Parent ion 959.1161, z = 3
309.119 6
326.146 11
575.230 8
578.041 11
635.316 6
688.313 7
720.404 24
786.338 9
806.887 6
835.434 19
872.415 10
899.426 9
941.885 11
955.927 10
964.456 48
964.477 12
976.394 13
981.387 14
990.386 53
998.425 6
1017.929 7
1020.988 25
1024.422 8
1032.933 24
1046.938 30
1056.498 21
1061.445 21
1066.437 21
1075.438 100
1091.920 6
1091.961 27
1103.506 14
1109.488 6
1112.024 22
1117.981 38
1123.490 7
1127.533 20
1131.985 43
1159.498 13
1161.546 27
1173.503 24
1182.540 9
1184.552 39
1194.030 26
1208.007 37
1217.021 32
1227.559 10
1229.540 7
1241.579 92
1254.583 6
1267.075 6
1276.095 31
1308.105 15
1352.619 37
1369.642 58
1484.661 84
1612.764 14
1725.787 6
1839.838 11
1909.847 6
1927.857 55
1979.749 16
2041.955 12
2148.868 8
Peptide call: FLPMM[Oxidation]QAISNNKDQGGYEDFVEGLR
Probability correct: 45%
Alternatives: FLPM[Oxidation]MQAISNNKDQGGYEDFVEGLR (confidence 40%); FLP[Oxidation]MMQAISNNKDQGGYEDFVEGLR (confidence 15%)
These differ only in where the modification sits.
Protein: Myosin light chain 1/3, skeletal muscle isoform (Myl1, P05977) | Protein positions: 107-131 | Organism: Mus musculus
Labelled peaks for the first candidate: {"575.230": "internal-PMM[Oxidation]QA", "688.313": "internal-PMM[Oxidation]QAI", "720.404": "y6", "806.887": "y14++", "835.434": "y7", "955.927": "y17-NH3++", "964.456": "y17++", "964.477": "y8", "1020.988": "y18++", "1056.498": "y19++", "1112.024": "y20-NH3++", "1127.533": "y9", "1184.552": "y10", "1194.030": "y21++", "1241.579": "y11", "1276.095": "y23-CH4SO++", "1308.105": "y23++", "1352.619": "y12-NH3", "1369.642": "y12", "1484.661": "y13", "1612.764": "y14", "1909.847": "y17-H2O", "1927.857": "y17"}

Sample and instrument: The sample derives from Mus musculus. The sample: strain: CBB6F1; material: mandible (dentary); genotype: wild type; treatment: post-mortem at 21 °C; time: 24 h post-mortem. Digestion protease: trypsin. Instrument | Q Exactive.